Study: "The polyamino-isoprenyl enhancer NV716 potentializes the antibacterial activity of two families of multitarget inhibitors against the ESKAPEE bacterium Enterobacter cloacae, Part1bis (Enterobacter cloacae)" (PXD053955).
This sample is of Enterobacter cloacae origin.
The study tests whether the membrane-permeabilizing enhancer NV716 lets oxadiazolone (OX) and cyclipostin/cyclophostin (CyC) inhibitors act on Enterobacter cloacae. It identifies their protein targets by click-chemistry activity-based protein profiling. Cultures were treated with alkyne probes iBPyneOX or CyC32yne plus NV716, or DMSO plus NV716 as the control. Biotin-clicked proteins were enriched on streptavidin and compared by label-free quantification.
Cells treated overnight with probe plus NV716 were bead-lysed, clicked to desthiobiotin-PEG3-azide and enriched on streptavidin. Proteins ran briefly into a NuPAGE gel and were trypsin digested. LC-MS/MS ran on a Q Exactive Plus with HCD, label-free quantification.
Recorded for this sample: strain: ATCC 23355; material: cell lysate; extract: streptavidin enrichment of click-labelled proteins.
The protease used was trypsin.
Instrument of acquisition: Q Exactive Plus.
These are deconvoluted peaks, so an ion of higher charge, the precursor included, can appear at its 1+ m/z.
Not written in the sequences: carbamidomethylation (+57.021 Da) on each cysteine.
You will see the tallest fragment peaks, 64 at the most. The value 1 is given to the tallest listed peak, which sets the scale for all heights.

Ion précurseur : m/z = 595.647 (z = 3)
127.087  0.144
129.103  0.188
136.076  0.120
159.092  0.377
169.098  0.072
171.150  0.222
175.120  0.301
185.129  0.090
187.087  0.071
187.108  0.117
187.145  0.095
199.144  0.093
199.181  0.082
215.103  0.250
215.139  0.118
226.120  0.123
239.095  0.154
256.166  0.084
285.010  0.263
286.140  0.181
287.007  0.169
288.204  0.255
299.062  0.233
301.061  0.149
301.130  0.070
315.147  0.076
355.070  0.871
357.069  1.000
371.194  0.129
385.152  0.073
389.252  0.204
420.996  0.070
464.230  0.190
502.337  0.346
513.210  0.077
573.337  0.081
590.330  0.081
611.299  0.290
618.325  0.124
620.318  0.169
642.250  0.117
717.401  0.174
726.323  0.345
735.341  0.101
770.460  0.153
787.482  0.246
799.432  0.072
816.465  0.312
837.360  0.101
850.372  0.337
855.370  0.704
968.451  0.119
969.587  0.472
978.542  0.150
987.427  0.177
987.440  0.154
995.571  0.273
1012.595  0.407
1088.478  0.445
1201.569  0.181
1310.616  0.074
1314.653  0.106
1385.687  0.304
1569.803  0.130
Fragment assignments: 175.120 = y1 +R | 288.204 = y2 +I | 389.252 = y3 +T | 502.337 = y4 +L | 787.482 = y6 +NK[Carbamyl] | 1012.595 = y8 +PQ | 770.460 = y6-17 | 995.571 = y8-17 | 385.152 = b3-18 | 513.210 = b4-18 | 642.250 = b5-18 | 371.194 = int QEL | 159.092 = imm W
Match: ESWQELPQNK[Carbamyl]LTIR
Posterior probability: 40%
Precursor neutral mass: 1783.919 Da